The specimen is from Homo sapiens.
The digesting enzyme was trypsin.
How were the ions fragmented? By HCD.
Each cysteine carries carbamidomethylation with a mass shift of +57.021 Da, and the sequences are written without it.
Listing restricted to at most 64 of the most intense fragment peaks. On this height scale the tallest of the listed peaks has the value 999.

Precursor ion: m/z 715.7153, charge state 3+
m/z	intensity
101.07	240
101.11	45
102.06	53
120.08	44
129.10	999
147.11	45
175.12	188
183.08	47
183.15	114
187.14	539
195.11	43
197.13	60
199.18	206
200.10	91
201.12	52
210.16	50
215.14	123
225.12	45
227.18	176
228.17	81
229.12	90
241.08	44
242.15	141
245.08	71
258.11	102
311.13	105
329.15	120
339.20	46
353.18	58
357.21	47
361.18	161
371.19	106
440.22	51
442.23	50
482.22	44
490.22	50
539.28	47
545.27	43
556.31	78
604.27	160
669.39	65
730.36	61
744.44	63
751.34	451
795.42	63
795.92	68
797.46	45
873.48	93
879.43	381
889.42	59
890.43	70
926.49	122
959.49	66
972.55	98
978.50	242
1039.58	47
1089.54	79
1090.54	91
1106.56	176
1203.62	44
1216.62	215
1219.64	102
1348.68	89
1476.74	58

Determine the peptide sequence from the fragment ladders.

The neutral mass of the precursor (m/z 715.7153, 3+) is 2144.124 Da.

y fragments, read from the C-terminus, starting with one water and one proton (19.018):
y1 175.12: +156.10 = R
y ion 361.18: +186.06 = a gap consistent with W, or A + D, or E + G
y ion 490.22: +129.04 = E
y ion 604.27: +114.05 = N
y ion 751.34: +147.07 = F
y ion 879.43: +128.09 = K
y ion 978.50: +99.07 = V
y ion 1106.56: +128.06 = Q
y ion 1219.64: +113.08 = L/I
y ion 1348.68: +129.04 = E
y ion 1476.74: +128.06 = Q
MH+ minus the last y ion: 668.39 = a gap (residues unknown)

b ladder, starting at 1.007 for a proton, read from the N-terminus:
b2 228.17: +227.16 = a gap consistent with K + V
b3 357.21: +129.04 = E
b5 556.31: +199.10 = a gap consistent with A + Q
b6 669.39: +113.08 = L/I
b7 797.46: +128.07 = Q
b8 926.49: +129.03 = E
b9 1039.58: +113.09 = L/I

So far the sequence reads <gap 227.16>E<gap 199.10>LQELQVKFNE<gap 186.06>R, with masses in place of the unread parts. L stands for leucine or isoleucine, which have the same mass.

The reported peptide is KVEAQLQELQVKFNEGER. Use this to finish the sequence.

KV accounts for the 227.16 gap (calc. 227.163).
AQ accounts for the 199.10 gap (calc. 199.096).
GE accounts for the 186.06 gap (calc. 186.064).
Peptide mass: 2144.123 Da (calculated).

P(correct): 99%
Peak annotations: 751.34 (y6) | 879.43 (y7) | 978.50 (y8) | 101.07 (immonium Q) | 175.12 (y1) | 1106.56 (y9) | 361.18 (y3) | 604.27 (y5) | 242.15 (int(QL)) | 926.49 (b8) | 329.15 (int(EAQ)) | 371.19 (int(LQE)) | 311.13 (int(EAQ-H2O)) | 1219.64 (y10) | 258.11 (int(QE)) | 1090.54 (y9-NH3 iso1) | 200.10 (int(AQ)) | 229.12 (int(VE)) | 1348.68 (y11) | 228.17 (b2) | 1089.54 (y9-NH3) | 556.31 (b5) | 795.92 (y13^2+ iso1) | 959.49 (y16^2+) | 669.39 (b6) | 795.42 (y13^2+) | 730.36 (y12-NH3^2+) | 1476.74 (y12) | 353.18 (int(LQE-H2O)) | 102.06 (immonium E) | 201.12 (int(VE-CO)) | 440.22 (y7^2+) | 210.16 (b2-H2O) | 490.22 (y4) | 442.23 (int(EAQL)) | 357.21 (b3) | 1039.58 (b9) | 539.28 (b5-NH3) | 339.20 (b3-H2O) | 101.11 (a1) | 797.46 (b7) | 120.08 (immonium F) | 545.27 (y9-NH3^2+)